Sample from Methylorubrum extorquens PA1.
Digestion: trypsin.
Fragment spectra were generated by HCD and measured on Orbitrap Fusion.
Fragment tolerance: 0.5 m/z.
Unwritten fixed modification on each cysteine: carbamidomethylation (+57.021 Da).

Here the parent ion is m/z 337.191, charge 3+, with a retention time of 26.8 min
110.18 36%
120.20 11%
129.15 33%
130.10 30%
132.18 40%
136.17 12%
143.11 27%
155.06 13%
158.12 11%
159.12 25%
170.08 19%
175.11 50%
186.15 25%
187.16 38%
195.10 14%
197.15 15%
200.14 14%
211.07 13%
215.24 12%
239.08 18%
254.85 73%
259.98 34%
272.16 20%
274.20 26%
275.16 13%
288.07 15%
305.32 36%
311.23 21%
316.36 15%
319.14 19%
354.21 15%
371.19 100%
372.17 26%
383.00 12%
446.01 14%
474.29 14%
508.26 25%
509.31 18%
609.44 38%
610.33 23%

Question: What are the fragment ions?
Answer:
175.11	y1
274.20	y2
371.19	y3
186.15	y3++
508.26	y4
254.85	y4++
609.44	y5
305.32	y5++
288.07	b2
158.12	y1-NH3
354.21	y3-NH3
311.23	b5-H2O++
259.98	a2
110.18	H immonium
159.12	W immonium
372.17	y3 M+1

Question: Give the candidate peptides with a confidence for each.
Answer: TWITHPVR
Chance of being right: 99%

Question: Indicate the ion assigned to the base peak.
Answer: The peak at m/z 371.19 is y3: the last 3 residues (PVR), charge 1+.